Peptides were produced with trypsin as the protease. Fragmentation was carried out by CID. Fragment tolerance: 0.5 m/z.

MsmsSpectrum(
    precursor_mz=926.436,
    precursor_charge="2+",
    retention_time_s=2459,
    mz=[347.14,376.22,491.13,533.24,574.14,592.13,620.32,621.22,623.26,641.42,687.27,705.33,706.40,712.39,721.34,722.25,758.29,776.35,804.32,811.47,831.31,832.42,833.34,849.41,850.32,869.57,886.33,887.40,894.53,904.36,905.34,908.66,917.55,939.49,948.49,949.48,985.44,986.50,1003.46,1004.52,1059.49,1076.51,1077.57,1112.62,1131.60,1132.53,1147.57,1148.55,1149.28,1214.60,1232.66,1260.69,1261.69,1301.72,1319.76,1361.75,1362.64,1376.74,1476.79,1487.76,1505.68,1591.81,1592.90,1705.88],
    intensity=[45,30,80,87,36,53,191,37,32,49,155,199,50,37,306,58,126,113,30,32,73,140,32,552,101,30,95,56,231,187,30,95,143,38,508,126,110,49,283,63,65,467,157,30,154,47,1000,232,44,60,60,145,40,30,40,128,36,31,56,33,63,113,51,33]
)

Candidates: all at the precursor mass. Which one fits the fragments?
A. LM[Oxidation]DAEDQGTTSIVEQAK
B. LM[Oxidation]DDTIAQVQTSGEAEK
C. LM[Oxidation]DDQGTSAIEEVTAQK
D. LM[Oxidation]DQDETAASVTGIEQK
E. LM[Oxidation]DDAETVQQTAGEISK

Candidate B, LM[Oxidation]DDTIAQVQTSGEAEK.

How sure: 99%
Peak identities: 347.14 y3, 376.22 b3, 491.13 b4, 533.24 y5, 574.14 b5-H2O, 592.13 b5, 620.32 y6, 621.22 y6 M+1, 687.27 b6-H2O, 705.33 b6, 706.40 b6 M+1, 721.34 y7, 722.25 y7 M+1, 758.29 b7-H2O, 776.35 b7, 831.31 y8-H2O, 832.42 y8-NH3, 833.34 y8-NH3 M+1, 849.41 y8, 850.32 y8 M+1, 886.33 b8-H2O, 904.36 b8, 905.34 b8 M+1, 917.55 precursor-H2O 2+, 948.49 y9, 949.48 y9 M+1, 985.44 b9-H2O, 1003.46 b9, 1004.52 b9 M+1, 1059.49 y10-NH3, 1076.51 y10, 1077.57 y10 M+1, 1131.60 b10, 1132.53 b10 M+1, 1147.57 y11, 1148.55 y11 M+1, 1214.60 b11-H2O, 1232.66 b11, 1260.69 y12, 1261.69 y12 M+1, 1301.72 b12-H2O, 1319.76 b12, 1361.75 y13, 1362.64 y13 M+1, 1376.74 b13, 1476.79 y14, 1487.76 b14-H2O, 1505.68 b14, 1591.81 y15, 1592.90 y15 M+1, 1705.88 b16